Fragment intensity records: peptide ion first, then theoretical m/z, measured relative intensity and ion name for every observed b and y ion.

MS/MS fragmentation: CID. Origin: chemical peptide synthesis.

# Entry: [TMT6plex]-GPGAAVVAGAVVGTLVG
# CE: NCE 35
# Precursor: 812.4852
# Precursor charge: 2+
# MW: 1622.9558
m/z          intensidade  atribuição
583.340      20           b5
682.409      40           b6
715.435      40           y8
772.456      20           y9
781.477      100          b7
843.493      20           y10
852.514      20           b8
1079.641     40           b11
1178.709     20           b12

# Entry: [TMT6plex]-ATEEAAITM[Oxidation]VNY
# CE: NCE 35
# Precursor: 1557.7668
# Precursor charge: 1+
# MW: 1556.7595
m/z          intensidade  atribuição
531.298      13           b3
643.276      2            y5
660.340      35           b4
731.377      47           b5
802.414      90           b6
898.434      3            y8
915.498      100          b7
1016.546     39           b8
1163.582     18           b9
1262.650     30           b10
1376.693     13           b11

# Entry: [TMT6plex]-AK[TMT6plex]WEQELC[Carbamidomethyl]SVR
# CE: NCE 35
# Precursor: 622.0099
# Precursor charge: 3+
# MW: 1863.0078
m/z          intensidade  atribuição
175.119      3            y1
274.187      5            y2
301.207      14           b1
329.736      30           b2 2+
361.219      8            y3
422.776      24           b3 2+
487.297      100          b4 2+
521.250      19           y4
551.326      78           b5 2+
603.782      24           y9 2+
615.848      92           b6 2+
634.334      51           y5
658.465      22           b2
672.390      86           b7 2+
752.405      78           b8 2+
763.377      24           y6
782.411      73           y10 2+
795.921      65           b9 2+
844.545      32           b3
845.455      76           b10 2+
891.435      49           y7
973.587      5            b4
1020.478     19           y8
1206.557     16           y9

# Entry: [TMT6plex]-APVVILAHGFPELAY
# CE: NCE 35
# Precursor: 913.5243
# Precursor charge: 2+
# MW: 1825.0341
m/z          intensidade  atribuição
301.207      7            b1
497.328      5            b3
515.834      13           b8 2+
544.345      49           b9 2+
592.298      26           y5
596.397      15           b4
615.830      7            y11 2+
617.879      51           b10 2+
666.406      4            b11 2+
709.481      24           b5
730.927      41           b12 2+
739.366      5            y6
787.469      59           b13 2+
796.388      3            y7
822.565      100          b6
893.602      38           b7
933.446      12           y8
1004.484     7            y9
1030.661     28           b8
1087.682     15           b9
1117.568     5            y10
1230.652     3            y11
1234.751     59           b10
1329.720     2            y12
1525.841     13           y14

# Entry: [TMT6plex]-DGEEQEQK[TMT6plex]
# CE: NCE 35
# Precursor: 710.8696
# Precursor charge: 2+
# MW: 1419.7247
m/z          intensidade  atribuição
345.197      69           b1
376.276      47           y1
402.219      19           b2
445.743      2            y5 2+
504.334      94           y2
531.261      69           b3
633.377      71           y3
660.304      76           b4
761.435      56           y4
788.362      32           b5
890.478      39           y5
917.405      85           b6
1019.521     8            y6
1045.464     45           b7
1076.542     100          y7

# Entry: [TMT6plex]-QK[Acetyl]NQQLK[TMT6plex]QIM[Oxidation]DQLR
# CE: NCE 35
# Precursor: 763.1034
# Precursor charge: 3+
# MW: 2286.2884
m/z          intensidade  atribuição
288.203      2            y2
321.692      1            b3 2+
358.229      7            b1
385.722      3            b4 2+
416.262      67           y3
449.751      2            b5 2+
506.293      1            b6 2+
528.334      7            b2
531.289      5            y4
638.866      3            y8 2+
642.377      7            b3
678.324      5            y5
684.922      28           b7 2+
695.408      12           y9 2+
748.951      34           b8 2+
770.436      5            b4
791.408      43           y6
805.493      40           b9 2+
823.466      4            y11 2+
879.011      9            b10 2+
880.488      5            y12 2+
898.494      12           b5
919.467      5            y7
936.524      100          b11 2+
965.541      14           y13 2+
1000.554     14           b12 2+
1011.578     10           b6
1057.096     16           b13 2+
1276.724     1            y8
1368.836     3            b7

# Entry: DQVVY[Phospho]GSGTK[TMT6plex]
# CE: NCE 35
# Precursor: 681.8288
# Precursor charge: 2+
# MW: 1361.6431
m/z          intensidade  atribuição
244.093      45           b2
339.703      2            y5 2+
343.161      69           b3
376.276      53           y1
442.230      41           b4
461.218      7            y6 2+
477.323      25           y2
510.752      30           y7 2+
534.345      51           y3
560.286      100          y8 2+
621.377      35           y4
624.315      24           y9 2+
678.398      13           y5
742.281      9            b6
829.313      13           b7
886.334      6            b8
921.428      62           y6
987.382      9            b9
1020.496     34           y7
1119.565     7            y8

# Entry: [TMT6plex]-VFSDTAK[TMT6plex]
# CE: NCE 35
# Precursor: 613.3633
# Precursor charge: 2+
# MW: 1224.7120
m/z          intensidade  atribuição
329.239      38           b1
375.713      2            y5 2+
376.276      23           y1
447.313      13           y2
449.248      1            y6 2+
476.307      19           b2
548.361      100          y3
563.339      11           b3
663.387      12           y4
678.366      89           b4
750.419      30           y5
779.414      9            b5
850.451      10           b6
897.488      69           y6

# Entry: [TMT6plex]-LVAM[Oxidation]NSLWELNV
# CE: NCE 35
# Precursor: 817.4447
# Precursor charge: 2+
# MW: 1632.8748
m/z          intensidade  atribuição
343.254      6            b1
345.213      6            y3
442.323      18           b2
474.256      6            y4
513.360      7            b3
660.395      18           b4
773.419      7            y6
774.438      10           b5
860.451      1            y7
861.470      11           b6
974.554      100          b7
1121.530     1            y9
1160.634     51           b8
1192.567     4            y10
1289.676     27           b9
1291.635     3            y11
1402.760     23           b10